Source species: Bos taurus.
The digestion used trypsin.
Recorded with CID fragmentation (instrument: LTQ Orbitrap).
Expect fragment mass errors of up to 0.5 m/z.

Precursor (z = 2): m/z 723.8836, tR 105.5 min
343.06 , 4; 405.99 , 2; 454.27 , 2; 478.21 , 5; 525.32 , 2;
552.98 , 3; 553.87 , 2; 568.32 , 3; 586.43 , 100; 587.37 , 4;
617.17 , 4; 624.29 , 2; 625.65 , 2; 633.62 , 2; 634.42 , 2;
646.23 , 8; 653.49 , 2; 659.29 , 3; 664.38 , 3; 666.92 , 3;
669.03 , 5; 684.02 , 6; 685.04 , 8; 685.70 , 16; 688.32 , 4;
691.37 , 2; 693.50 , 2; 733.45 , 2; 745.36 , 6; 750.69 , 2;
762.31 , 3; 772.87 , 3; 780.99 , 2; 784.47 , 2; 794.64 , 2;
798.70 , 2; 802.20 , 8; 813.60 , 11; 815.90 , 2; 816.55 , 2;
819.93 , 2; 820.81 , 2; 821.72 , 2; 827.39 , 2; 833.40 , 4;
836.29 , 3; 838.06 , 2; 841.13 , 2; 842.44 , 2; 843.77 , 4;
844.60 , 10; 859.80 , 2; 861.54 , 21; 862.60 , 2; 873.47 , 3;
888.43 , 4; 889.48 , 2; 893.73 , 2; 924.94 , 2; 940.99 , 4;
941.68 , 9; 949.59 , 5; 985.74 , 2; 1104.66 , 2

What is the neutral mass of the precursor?
The value is 1445.753 Da, the product of (m/z − 1.00728) and 2.

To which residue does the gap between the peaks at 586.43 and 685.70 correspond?
Gap: 99.27 | Match: valine (V) | Residue mass: 99.07

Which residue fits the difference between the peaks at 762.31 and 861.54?
Gap of 99.23 observed, consistent with residue mass 99.07 for valine (V).

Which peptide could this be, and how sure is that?
VGWYQQVPGSGLR (0.99)

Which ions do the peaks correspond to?
y(6)	586.43
y(6) M+1	587.37
y(7)	685.70
b(6)-NH3	745.36
b(6)	762.31
y(8)	813.60
b(7)-NH3	844.60
b(7)	861.54
b(7) M+1	862.60
y(9)	941.68

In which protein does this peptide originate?
Ig-like domain-containing protein (A0A3Q1MIN7), residues 56 to 68; the same sequence is also encoded elsewhere (other genes: 17).

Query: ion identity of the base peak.
mz=586.43; ion=y(6); description=the last 6 residues (PGSGLR), charge 1+